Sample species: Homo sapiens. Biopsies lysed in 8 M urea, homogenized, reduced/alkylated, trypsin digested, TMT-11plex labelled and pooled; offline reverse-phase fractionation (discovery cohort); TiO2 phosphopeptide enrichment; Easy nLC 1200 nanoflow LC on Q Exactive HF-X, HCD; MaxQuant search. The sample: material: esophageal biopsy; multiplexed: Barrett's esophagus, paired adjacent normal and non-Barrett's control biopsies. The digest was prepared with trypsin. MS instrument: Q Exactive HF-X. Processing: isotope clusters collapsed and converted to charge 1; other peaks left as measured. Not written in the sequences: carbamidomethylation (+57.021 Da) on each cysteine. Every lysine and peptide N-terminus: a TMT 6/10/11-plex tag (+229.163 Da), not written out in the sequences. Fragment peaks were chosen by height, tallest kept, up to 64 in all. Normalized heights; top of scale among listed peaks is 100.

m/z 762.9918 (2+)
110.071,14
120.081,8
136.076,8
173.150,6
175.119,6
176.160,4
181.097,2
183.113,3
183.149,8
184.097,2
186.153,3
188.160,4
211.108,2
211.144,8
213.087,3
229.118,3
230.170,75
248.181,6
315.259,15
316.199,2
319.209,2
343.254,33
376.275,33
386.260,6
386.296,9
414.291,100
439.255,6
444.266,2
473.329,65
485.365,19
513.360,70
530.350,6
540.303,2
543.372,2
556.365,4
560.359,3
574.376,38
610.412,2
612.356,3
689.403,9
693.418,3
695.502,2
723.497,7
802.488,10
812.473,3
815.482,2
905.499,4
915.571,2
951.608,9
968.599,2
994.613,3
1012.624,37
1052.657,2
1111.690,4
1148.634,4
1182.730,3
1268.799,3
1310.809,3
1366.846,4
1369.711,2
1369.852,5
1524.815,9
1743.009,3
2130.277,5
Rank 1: LAVPIIDTPK - very strong, 99%
Mods: only the fixed ones
Formula: C66[13C]8H127N13[15N]2O18
Theoretical neutral mass: 1523.9693 Da
Matched intensity: 79%
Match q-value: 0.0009
Taxon: Homo sapiens
Order not shown by the fragments: none
Explained peaks: 376.275 = y1, 473.329 = y2, 574.376 = y3, 689.403 = y4, 802.488 = y5, 915.571 = y6, 1012.624 = y7, 1111.690 = y8, 1182.730 = y9, 343.254 = b1, 414.291 = b2, 513.360 = b3, 610.412 = b4, 723.497 = b5, 951.608 = b7, 1052.657 = b8, 556.365 = y3-H2O, 994.613 = y7-H2O, 315.259 = a1, 386.296 = a2, 485.365 = a3, 695.502 = a5, 183.149 = int. PI-CO, 211.144 = int. PI, 229.118 = int. ID, 439.255 = int. PIID, 540.303 = int. PIIDT, 230.170 = whole tag